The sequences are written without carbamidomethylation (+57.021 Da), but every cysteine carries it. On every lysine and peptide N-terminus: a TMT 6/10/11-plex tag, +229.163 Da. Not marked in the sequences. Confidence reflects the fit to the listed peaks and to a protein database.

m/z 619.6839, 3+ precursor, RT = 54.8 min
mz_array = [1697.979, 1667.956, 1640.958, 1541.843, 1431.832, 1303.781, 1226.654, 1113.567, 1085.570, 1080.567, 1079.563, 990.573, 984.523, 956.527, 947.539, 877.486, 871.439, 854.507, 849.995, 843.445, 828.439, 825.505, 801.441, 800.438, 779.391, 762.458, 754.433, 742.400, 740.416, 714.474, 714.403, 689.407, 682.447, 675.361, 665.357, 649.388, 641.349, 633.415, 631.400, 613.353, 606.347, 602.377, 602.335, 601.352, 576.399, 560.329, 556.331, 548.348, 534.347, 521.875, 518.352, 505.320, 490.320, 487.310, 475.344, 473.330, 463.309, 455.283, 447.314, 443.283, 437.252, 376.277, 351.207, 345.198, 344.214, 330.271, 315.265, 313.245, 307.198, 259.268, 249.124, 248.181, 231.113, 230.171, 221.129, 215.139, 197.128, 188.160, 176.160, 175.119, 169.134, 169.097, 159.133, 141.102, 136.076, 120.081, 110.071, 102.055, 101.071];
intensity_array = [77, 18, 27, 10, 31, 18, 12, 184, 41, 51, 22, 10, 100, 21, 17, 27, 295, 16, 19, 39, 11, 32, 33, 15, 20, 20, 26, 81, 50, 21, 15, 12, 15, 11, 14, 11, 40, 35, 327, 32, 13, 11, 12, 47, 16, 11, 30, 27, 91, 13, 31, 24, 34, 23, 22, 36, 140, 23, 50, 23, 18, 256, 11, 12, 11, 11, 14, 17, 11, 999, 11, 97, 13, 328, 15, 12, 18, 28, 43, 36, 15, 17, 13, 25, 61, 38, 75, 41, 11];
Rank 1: PQTGEEIEIPASK
Reliability: near certain, 99%
Elemental formula: C76[13C]8H139N17[15N]2O27
Monoisotopic mass: 1856.0297 Da
Precursor mass error: +0.1 ppm
Cleavages seen: 11 of 12
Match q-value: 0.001
Protein match: DNA-binding protein HU 1 (hbs, P08821)
Position in protein: 63-75
Protein's organism: Bacillus subtilis
Precursor neutral mass: 1856.030 Da
Termini: one end was not made by the enzyme
Order not shown by the fragments: P1-Q2
Fragment assignments:
ion	m/z
y1	376.277
y2	463.309
y3	534.347
y4	631.400
b2	455.283
b3	556.331
b4	613.353
b5	742.400
b6	871.439
b7	984.523
b8	1113.567
b9	1226.654
y4-18(2+)	307.198
a5	714.403
a6	843.445
a7	956.527
a8	1085.570
imm(Q)	101.071
imm(E)	102.055
whole tag	230.171

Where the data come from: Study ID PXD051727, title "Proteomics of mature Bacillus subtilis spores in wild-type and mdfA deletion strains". The sample material stems from Bacillus subtilis PY79. The sample: strain: PY79; material: mature spores; extract: high pH reversed-phase peptide fraction; fraction: 3. The enzyme used for digestion was trypsin. Mass spectrometer used: Orbitrap Fusion.